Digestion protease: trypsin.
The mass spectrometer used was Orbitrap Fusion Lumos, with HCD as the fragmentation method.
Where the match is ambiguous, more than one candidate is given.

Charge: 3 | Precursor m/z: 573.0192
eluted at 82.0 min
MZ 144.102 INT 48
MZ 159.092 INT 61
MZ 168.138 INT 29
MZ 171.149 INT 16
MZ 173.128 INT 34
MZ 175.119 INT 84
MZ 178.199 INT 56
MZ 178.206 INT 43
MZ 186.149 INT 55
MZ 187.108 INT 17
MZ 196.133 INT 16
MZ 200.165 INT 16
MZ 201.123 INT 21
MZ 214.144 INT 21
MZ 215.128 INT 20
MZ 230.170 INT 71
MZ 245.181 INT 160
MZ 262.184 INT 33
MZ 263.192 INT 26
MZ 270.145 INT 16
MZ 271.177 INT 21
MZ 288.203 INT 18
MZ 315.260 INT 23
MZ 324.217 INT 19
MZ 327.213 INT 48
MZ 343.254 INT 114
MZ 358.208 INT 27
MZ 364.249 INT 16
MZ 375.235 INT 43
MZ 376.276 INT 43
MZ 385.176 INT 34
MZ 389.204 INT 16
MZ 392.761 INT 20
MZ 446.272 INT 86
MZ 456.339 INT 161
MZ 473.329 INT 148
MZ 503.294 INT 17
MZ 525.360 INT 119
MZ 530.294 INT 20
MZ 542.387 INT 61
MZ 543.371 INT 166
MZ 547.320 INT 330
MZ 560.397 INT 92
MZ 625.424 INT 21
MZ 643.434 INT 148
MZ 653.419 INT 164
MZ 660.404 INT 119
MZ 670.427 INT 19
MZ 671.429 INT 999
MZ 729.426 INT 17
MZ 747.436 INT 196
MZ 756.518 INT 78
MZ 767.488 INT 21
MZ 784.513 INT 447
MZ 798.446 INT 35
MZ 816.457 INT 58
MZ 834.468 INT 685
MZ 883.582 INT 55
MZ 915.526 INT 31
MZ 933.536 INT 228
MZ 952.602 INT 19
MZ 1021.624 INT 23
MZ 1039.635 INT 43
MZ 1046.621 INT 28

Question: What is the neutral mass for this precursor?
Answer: 1716.036 Da [(m/z − 1.00728) × 3].

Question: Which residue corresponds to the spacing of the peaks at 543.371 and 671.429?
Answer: With a residue mass of 128.059, glutamine (Q) matches the gap of 128.058.

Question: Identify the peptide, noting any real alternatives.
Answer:
  [TMT6plex]-LISQIVSSITASLR - very high, 99%

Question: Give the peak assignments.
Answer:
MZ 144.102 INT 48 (unknown)
MZ 159.092 INT 61 (unknown)
MZ 168.138 INT 29 (unknown)
MZ 171.149 INT 16 (unknown)
MZ 173.128 INT 34 (IS-CO internal)
MZ 175.119 INT 84 (y1+)
MZ 178.199 INT 56 (unknown)
MZ 178.206 INT 43 (unknown)
MZ 186.149 INT 55 (unknown)
MZ 187.108 INT 17 (VS internal)
MZ 196.133 INT 16 (unknown)
MZ 200.165 INT 16 (unknown)
MZ 201.123 INT 21 (IS internal)
MZ 214.144 INT 21 (unknown)
MZ 215.128 INT 20 (y4-NH3++)
MZ 230.170 INT 71 (cleaved tag)
MZ 245.181 INT 160 (unknown)
MZ 262.184 INT 33 (unknown)
MZ 263.192 INT 26 (unknown)
MZ 270.145 INT 16 (unknown)
MZ 271.177 INT 21 (y2-NH3+)
MZ 288.203 INT 18 (y2+)
MZ 315.260 INT 23 (a1+)
MZ 324.217 INT 19 (unknown)
MZ 327.213 INT 48 (unknown)
MZ 343.254 INT 114 (b1+)
MZ 358.208 INT 27 (y3-NH3+)
MZ 364.249 INT 16 (unknown)
MZ 375.235 INT 43 (y3+)
MZ 376.276 INT 43 (unknown)
MZ 385.176 INT 34 (unknown)
MZ 389.204 INT 16 (SSIT internal)
MZ 392.761 INT 20 (unknown)
MZ 446.272 INT 86 (y4+)
MZ 456.339 INT 161 (b2+)
MZ 473.329 INT 148 (unknown)
MZ 503.294 INT 17 (unknown)
MZ 525.360 INT 119 (b3-H2O+)
MZ 530.294 INT 20 (y5-NH3+)
MZ 542.387 INT 61 (unknown)
MZ 543.371 INT 166 (b3+)
MZ 547.320 INT 330 (y5+)
MZ 560.397 INT 92 (unknown)
MZ 625.424 INT 21 (unknown)
MZ 643.434 INT 148 (a4+)
MZ 653.419 INT 164 (b4-H2O+)
MZ 660.404 INT 119 (y6+)
MZ 670.427 INT 19 (unknown)
MZ 671.429 INT 999 (b4+)
MZ 729.426 INT 17 (y7-H2O+)
MZ 747.436 INT 196 (y7+)
MZ 756.518 INT 78 (a5+)
MZ 767.488 INT 21 (b5-NH3+)
MZ 784.513 INT 447 (b5+)
MZ 798.446 INT 35 (unknown)
MZ 816.457 INT 58 (y8-H2O+)
MZ 834.468 INT 685 (y8+)
MZ 883.582 INT 55 (b6+)
MZ 915.526 INT 31 (y9-H2O+)
MZ 933.536 INT 228 (y9+)
MZ 952.602 INT 19 (b7-H2O+)
MZ 1021.624 INT 23 (unknown)
MZ 1039.635 INT 43 (b8-H2O+)
MZ 1046.621 INT 28 (y10+)

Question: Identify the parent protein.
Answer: Tubulin alpha-1B chain (Tuba1b, P05213), residues 230 to 243 (shared; other genes: 4).